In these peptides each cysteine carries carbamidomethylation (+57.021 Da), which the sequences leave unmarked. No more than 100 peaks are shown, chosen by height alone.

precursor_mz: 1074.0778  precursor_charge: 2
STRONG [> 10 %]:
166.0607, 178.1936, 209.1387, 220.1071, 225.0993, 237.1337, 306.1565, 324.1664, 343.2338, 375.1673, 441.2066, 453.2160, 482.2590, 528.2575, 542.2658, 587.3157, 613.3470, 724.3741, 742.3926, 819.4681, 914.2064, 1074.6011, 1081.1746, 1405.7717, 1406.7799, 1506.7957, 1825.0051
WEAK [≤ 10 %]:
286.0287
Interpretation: VHSFGLTPNYIVFVETPVK 0.90
Modifications: none; Formula: C103H155N23O27; Theoretical neutral mass: 2146.1463 Da; Mass error: -2.4 ppm; Bonds covered: 7 of 18; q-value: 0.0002; Protein match: Retinoid isomerohydrolase (RPE65, Q16518); Location: 240-258; Neutral mass: 2146.141 Da
Fragment matches:
mz,ion
343.2338,y3
819.4681,y7
1405.7717,y12
1506.7957,y13
237.1337,b2
324.1664,b3
528.2575,b5
742.3926,b7
306.1565,b3-H2O
453.2160,b4-H2O
724.3741,b7-H2O
209.1387,a2
225.0993,int(HS)
375.1673,int(PNY)
587.3157,int(PNYIV)
1406.7799,y12 13C

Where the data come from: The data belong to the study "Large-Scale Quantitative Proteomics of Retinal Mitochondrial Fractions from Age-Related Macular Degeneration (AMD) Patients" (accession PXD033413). The sample analysed here came from Homo sapiens. Sample details: material: retinal pigment epithelium, organelle-enriched fraction; clinical group: early AMD (Minnesota Grading System stage 2). Protein digestion was performed with trypsin. Data were collected on Orbitrap Fusion Lumos.